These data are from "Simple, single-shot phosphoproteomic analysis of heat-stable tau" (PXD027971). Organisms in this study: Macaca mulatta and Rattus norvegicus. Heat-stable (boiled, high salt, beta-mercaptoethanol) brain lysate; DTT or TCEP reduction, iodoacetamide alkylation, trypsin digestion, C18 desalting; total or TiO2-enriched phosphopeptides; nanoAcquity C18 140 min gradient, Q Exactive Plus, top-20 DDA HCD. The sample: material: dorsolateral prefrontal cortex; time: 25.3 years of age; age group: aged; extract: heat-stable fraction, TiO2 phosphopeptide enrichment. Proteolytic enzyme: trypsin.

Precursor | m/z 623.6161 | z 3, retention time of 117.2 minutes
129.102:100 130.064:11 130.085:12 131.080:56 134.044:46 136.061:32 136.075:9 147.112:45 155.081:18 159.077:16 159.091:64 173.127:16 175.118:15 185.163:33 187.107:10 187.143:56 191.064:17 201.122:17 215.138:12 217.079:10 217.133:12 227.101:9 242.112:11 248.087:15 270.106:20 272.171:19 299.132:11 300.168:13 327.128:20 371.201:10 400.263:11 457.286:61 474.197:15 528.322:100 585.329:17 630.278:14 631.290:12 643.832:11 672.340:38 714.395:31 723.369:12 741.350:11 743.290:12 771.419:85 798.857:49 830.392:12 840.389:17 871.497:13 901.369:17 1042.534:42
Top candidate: SAT[Phospho]GEGPFGDVGWAGPRK
Chance of being right: 80%
Other possibilities: S[Phospho]ATGEGPFGDVGWAGPRK (20%)
The site of the modification is ambiguous.
Precursor neutral mass: 1867.826 Da
Matched peaks (top candidate): 129.102 = y_1-H2O; 130.085 = y_1-NH3; 131.080 = a_2; 147.112 = y_1; 155.081 = internal GP; 159.077 = b_2; 159.091 = immonium W; 242.112 = b_3-H3PO4; 299.132 = b_4-H3PO4; 400.263 = y_3; 457.286 = y_4; 528.322 = y_5; 643.832 = y_12^2+; 672.340 = y_13^2+; 714.395 = y_6; 771.419 = y_7; 901.369 = b_10-H3PO4; 1042.534 = y_10